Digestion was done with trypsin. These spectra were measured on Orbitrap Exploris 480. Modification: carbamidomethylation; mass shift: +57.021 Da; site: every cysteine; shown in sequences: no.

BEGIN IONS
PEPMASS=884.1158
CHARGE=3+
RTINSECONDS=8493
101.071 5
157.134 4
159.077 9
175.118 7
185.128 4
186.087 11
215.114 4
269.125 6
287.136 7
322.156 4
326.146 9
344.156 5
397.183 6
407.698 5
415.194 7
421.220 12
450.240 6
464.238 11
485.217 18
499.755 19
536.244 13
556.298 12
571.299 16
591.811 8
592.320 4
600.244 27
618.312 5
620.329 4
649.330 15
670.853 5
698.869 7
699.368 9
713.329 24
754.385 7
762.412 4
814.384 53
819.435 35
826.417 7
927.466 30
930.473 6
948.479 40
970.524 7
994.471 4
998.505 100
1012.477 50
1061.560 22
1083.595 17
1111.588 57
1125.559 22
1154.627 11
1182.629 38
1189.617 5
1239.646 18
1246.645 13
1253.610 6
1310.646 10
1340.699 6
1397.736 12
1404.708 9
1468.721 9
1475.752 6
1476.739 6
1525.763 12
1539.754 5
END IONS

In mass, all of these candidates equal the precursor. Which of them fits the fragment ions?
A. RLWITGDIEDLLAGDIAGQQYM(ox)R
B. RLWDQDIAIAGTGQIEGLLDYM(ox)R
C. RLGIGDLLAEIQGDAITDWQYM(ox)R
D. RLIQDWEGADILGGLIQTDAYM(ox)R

Answer: B (RLWDQDIAIAGTGQIEGLLDYM(ox)R).

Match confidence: secure
Explained peaks:
998.505: b8
1111.588: b9
814.384: b6
1012.477: y8
948.479: y8-CH4SO
1182.629: b10
819.435: y7-CH4SO
927.466: b7
600.244: y4
713.329: y5
1125.559: y9
1061.560: y9-CH4SO
499.755: b8++
485.217: y3
1239.646: b11
1083.595: a9
571.299: b4
649.330: y5-CH4SO
536.244: y4-CH4SO
1246.645: y11-CH4SO
421.220: y3-CH4SO
1525.763: b14
1397.736: b13
556.298: b9++
464.238: b7++
186.087: int GQ
1154.627: a10
1310.646: y11
1404.708: y13-CH4SO
1468.721: y13
699.368: b5
159.077: int GT
591.811: b10++
826.417: y6
287.136: int TGQ
754.385: b14-H2O++
175.118: y1
1340.699: b12
1253.610: y10
1475.752: y14-CH4SO
269.125: int TGQ-H2O
407.698: b6++
101.071: immonium Q
1539.754: y14
1189.617: y10-CH4SO
344.156: int GTGQ
618.312: y10-H2O++
670.853: b12++
157.134: int IA-CO
994.471: y8-H2O
322.156: y2
762.412: y6-CH4SO
185.128: int IA
620.329: b11++